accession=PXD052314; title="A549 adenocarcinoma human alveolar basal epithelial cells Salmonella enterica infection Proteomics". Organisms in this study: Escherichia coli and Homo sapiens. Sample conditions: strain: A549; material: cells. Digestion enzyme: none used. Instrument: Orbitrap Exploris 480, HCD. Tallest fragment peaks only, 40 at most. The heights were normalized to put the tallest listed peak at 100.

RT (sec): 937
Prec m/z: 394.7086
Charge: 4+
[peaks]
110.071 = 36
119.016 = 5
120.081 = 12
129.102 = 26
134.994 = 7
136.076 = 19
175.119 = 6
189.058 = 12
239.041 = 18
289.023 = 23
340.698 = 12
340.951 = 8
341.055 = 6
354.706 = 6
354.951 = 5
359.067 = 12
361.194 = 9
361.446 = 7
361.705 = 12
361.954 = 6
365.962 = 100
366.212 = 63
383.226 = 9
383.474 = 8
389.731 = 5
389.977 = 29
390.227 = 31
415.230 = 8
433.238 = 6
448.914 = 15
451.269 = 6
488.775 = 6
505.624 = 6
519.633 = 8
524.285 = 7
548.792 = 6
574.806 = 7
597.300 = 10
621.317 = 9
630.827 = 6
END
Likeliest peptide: TDHIRHHAKYLNA [60%]
Fragment annotation: {"548.792": "b9++", "621.317": "b10-H2O++", "110.071": "H immonium", "136.076": "Y immonium"}